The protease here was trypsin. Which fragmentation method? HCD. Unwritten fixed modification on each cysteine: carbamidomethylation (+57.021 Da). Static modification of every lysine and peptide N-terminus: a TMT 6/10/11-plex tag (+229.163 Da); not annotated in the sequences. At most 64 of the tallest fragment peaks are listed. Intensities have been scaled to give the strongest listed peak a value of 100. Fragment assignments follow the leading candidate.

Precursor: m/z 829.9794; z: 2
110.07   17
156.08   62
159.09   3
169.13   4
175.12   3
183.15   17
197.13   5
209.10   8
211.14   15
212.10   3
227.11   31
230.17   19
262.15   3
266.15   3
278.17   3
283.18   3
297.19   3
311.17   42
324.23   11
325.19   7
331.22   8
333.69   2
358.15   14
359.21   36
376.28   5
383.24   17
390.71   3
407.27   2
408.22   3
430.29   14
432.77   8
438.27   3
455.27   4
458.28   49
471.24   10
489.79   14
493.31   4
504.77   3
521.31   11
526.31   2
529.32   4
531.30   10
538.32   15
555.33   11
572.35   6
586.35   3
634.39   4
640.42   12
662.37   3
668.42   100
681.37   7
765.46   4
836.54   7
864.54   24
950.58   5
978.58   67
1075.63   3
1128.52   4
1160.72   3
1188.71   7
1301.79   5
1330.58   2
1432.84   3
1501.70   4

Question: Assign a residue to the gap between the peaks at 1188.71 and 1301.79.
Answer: The separation is 113.08, consistent with leucine or isoleucine (L/I) at residue mass 113.08.

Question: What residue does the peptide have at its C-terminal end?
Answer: Histidine (H).

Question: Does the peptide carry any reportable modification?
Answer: No, none.

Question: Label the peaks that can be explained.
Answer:
y1 +H 156.08
y2 +A 227.11
y3 +M 358.15
y4 +L 471.24
y6 +PI 681.37
b1 +E 359.21
b2 +V 458.28
b3 +P 555.33
b4 +L 668.42
b6 +PV 864.54
b7 +N 978.58
b8 +P 1075.63
b9 +I 1188.71
b10 +L 1301.79
b11 +M 1432.84
y2-H2O 209.10
a1 331.22
a2 430.29
a4 640.42
a6 836.54
a7 950.58
a9 1160.72
int(VP-CO) 169.13
int(PL-CO) 183.15
int(VP) 197.13
int(PL) 211.14
int(NP) 212.10
int(PVN) 311.17
int(PIL) 324.23
int(NPI) 325.19
int(VPLP) 407.27
int(PVNP) 408.22
int(NPIL) 438.27
int(PILM) 455.27
int(PLPVN) 521.31
int(PILMA) 526.31
int(PVNPIL) 634.39
H immonium 110.07
tag ion 230.17

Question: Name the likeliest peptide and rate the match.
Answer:
1. EVPLPVNPILMAH	0.99